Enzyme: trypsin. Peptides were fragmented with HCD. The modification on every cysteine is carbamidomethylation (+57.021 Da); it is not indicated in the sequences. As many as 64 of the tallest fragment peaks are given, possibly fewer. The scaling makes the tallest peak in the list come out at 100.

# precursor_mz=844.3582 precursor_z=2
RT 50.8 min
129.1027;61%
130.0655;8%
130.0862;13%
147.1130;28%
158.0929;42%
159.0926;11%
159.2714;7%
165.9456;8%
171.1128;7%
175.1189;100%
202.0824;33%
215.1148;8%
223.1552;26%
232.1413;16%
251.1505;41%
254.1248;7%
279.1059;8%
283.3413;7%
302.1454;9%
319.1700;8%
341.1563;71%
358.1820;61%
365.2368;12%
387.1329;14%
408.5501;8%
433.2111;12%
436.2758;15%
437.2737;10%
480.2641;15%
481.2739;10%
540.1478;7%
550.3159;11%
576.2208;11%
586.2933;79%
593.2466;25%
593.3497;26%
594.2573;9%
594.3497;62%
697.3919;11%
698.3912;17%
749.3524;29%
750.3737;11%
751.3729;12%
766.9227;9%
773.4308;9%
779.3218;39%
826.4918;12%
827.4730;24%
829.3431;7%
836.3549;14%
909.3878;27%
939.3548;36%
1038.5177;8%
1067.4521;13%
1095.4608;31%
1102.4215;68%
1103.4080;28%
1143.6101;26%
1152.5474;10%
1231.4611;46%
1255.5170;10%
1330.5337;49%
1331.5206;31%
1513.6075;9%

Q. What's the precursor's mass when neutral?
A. From (m/z − 1.00728) × 2 we get 1686.702 Da.

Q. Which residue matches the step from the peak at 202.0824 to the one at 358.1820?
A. A residue mass of 156.1011, that of arginine (R), matches the observed gap of 156.0996.

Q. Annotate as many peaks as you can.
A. {"y1": 175.1189, "y2": 232.1413, "y3": 319.1700, "y4": 433.2111, "y5": 593.2466, "y6": 779.3218, "y7": 939.3548, "y8": 1102.4215, "y9": 1231.4611, "y10": 1330.5337, "b2": 202.0824, "b3": 358.1820, "b5": 586.2933, "b6": 749.3524, "b7": 909.3878, "b8": 1095.4608, "b9": 1255.5170, "b12": 1513.6075, "y1-17": 158.0929, "y2-17": 215.1148, "y3-17": 302.1454, "y5-17": 576.2208, "b3-17": 341.1563, "W immonium": 159.0926}

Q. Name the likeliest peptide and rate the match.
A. {"SNRVEYCWCNSGR": "99%"}

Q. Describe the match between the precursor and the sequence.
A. Taking 844.3568 as the calculated m/z, the error equals +1.6 ppm.

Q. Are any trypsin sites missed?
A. Yes, 1: after R3.

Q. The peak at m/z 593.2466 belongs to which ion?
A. That's y5 at m/z 593.2466, in other words the last 5 residues (CNSGR), charge 1+.